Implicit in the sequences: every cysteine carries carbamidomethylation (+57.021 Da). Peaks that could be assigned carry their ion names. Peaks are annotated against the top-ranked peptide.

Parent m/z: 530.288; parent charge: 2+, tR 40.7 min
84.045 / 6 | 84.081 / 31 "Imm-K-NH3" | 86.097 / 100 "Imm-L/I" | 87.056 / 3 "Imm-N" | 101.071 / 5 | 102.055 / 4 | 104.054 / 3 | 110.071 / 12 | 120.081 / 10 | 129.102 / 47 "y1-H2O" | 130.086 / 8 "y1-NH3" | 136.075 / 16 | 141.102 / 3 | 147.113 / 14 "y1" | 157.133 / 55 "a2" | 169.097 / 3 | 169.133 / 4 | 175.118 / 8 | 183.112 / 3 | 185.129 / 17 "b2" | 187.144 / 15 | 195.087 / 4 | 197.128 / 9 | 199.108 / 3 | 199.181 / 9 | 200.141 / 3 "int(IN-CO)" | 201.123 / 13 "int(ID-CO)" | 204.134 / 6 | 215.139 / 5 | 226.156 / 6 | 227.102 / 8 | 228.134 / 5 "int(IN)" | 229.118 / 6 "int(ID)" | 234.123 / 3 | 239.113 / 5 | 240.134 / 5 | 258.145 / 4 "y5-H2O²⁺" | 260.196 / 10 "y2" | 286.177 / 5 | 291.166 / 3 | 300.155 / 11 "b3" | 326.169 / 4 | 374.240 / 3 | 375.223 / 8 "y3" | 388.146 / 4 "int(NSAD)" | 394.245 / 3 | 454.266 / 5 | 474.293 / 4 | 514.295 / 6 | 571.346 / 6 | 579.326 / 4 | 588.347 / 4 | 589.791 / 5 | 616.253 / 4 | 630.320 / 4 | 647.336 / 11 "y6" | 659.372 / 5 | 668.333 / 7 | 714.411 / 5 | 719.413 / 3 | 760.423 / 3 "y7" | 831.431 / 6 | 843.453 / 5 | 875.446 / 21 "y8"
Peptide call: AIDINSADIK
P(correct): 99%
Mods: none
Chemical formula: C45H78N12O17
Intensity explained: 60%

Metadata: The sample was taken from Mus musculus. Protein digestion was performed with trypsin. How were the spectra acquired? On Q Exactive HF, using HCD.